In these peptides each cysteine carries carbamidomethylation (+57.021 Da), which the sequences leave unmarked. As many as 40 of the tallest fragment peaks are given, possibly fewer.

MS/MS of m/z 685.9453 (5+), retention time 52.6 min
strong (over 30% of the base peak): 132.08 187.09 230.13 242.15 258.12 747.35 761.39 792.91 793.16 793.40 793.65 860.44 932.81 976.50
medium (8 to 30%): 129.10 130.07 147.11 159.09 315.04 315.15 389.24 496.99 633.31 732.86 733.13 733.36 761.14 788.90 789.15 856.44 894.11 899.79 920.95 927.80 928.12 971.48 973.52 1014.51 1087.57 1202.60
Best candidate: AWGAIMTEADKVSELHQEVKN[+0.9840]NLLNEDLEK [moderate, 80%] / AWGAIMTEADKVSELHQEVKNN[+0.9840]LLNEDLEK [very weak, 10%] / something else [very weak, 10%]
Peak assignments (top candidate):
- y1, 147.11
- y3, 389.24
- y5, 633.31
- y6, 747.35
- y7, 860.44
- y8, 973.52
- y9, 1087.57
- y10, 1202.60
- y24(3+), 932.81
- y25(3+), 976.50
- b2, 258.12
- b3, 315.15
- y1-H2O, 129.10
- a2, 230.13
- internal-GAI, 242.15
- W immonium, 159.09

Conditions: Species sampled: Homo sapiens. Proteins were proteolysed with trypsin. How were the ions fragmented? By HCD.